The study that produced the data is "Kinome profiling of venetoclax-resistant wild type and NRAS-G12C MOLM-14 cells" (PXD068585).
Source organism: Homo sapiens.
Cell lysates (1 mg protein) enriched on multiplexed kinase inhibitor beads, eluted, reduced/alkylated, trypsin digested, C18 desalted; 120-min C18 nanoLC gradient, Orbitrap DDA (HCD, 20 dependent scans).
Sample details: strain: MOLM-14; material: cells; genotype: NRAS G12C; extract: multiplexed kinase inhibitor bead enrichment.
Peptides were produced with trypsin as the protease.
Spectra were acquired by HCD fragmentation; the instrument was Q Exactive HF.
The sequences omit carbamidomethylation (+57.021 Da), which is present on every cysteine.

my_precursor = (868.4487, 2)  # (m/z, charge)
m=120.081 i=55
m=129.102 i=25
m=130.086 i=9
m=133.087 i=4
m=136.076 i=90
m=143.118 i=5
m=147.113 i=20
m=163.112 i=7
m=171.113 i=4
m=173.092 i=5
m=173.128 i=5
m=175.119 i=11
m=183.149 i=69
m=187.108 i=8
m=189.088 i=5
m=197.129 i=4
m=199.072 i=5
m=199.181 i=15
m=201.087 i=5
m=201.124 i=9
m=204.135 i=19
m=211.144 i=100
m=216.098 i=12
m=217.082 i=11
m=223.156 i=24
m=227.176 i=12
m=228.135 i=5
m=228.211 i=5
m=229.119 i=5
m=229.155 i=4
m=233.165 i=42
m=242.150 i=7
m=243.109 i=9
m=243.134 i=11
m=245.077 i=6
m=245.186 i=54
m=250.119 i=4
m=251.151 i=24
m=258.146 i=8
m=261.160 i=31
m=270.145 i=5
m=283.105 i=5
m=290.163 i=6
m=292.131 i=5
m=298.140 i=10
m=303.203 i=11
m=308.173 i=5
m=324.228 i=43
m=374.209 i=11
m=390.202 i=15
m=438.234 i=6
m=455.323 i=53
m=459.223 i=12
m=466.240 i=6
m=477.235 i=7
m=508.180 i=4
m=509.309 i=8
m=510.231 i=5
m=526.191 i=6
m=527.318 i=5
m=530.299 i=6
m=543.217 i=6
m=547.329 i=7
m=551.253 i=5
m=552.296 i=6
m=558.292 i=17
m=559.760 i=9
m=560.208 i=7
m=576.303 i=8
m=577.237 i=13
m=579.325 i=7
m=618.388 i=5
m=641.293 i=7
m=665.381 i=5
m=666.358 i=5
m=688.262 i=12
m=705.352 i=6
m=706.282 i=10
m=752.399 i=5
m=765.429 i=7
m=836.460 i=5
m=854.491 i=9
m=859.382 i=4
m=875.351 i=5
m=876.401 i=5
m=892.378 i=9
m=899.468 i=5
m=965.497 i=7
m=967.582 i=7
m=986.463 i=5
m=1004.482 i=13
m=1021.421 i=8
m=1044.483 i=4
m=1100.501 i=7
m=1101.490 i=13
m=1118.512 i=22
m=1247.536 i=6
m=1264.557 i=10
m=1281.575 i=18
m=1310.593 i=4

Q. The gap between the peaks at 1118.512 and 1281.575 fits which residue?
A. The spacing comes out at 163.063. That corresponds to tyrosine (Y), residue mass 163.063.

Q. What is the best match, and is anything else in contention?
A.
#1 FLESVEGNQNYPLLL (secure)

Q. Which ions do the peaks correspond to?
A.
- 245.186: y2
- 455.323: y4
- 618.388: y5
- 261.160: b2
- 390.202: b3
- 477.235: b4
- 576.303: b5
- 705.352: b6
- 1118.512: b10
- 1281.575: b11
- 227.176: y2-H2O
- 459.223: b4-H2O
- 558.292: b5-H2O
- 859.382: b8-NH3
- 986.463: b9-H2O
- 1100.501: b10-H2O
- 1101.490: b10-NH3
- 1264.557: b11-NH3
- 233.165: a2
- 324.228: PLL internal
- 374.209: YPL internal
- 120.081: F immonium
- 136.076: Y immonium

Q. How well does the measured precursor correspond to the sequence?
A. Taking 868.4487 as the calculated m/z, the error equals 0.0 ppm.

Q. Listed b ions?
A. b2, b3, b4, b5, b6, b10 and b11.

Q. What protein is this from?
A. Exportin-2 (CSE1L, P55060), residues 32 to 46.